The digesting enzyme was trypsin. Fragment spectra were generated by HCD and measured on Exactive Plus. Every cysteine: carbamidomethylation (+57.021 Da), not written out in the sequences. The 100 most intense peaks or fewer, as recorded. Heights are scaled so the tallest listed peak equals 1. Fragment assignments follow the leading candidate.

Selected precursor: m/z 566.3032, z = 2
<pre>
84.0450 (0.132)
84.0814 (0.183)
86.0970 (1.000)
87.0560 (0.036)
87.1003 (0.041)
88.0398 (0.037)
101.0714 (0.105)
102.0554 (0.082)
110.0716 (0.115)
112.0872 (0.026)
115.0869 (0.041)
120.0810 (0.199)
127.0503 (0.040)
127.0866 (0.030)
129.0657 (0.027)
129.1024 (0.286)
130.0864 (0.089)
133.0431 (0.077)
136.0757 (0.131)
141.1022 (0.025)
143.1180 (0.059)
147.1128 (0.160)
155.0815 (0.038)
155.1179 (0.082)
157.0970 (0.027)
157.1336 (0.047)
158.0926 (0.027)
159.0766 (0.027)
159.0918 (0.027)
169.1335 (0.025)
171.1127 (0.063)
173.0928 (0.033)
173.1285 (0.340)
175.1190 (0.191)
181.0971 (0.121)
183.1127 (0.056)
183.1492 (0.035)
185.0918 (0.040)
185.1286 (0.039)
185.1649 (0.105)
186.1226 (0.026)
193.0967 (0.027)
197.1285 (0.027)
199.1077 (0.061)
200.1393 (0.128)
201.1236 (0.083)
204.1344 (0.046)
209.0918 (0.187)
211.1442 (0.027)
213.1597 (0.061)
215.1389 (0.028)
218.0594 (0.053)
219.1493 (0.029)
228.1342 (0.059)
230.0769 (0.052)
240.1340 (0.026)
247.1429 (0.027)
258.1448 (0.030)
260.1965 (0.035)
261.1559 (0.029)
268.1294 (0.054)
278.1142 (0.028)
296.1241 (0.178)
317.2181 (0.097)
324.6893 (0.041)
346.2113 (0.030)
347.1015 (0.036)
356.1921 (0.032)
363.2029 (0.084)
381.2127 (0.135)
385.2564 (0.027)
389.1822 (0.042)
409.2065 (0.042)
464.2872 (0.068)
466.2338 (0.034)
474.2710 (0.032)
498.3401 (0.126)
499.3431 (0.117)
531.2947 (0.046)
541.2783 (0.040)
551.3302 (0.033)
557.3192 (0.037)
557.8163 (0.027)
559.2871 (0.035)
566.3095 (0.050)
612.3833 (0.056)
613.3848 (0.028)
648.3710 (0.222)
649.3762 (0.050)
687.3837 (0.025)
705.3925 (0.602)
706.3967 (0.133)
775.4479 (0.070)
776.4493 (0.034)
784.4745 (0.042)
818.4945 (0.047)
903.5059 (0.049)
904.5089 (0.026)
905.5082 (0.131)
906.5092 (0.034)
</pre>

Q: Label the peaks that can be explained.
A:
- 86.0970: imm(L/I)
- 705.3925: y7
- 173.1285: SL-CO internal
- 129.1024: y1-H2O
- 648.3710: y6
- 120.0810: imm(F)
- 209.0918: b2-H2O
- 84.0814: imm(K-NH3)
- 296.1241: b3-H2O
- 147.1128: y1
- 706.3967: y7 13C
- 84.0450: imm(E-H2O)
- 905.5082: y9
- 317.2181: y3
- 130.0864: y1-NH3
- 201.1236: SL internal
- 102.0554: a1
- 464.2872: y4
- 171.1127: LG internal
- 199.1077: a2
- 143.1180: LG-CO internal
- 183.1127: SL-H2O internal
- 649.3762: y6 13C
- 566.3095: p++
- 389.1822: GPSF internal
- 409.2065: b4-H2O
- 87.1003: imm(L/I) 13C
- 324.6893: y6++
- 185.0918: PS internal
- 155.0815: GP internal
- 260.1965: y2
- 906.5092: y9 13C
- 466.2338: b5-H2O
- 127.0866: GP-CO internal
- 258.1448: SLG internal
- 157.0970: PS-CO internal
- 240.1340: SLG-H2O internal
- 687.3837: y7-H2O

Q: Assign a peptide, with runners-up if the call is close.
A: EPSLGPSFGIK
P(correct): 99%

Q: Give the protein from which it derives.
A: Formate--tetrahydrofolate ligase (fhs, Q2RM91), residues 98 to 108 (not unique: other genes encoding it, 1).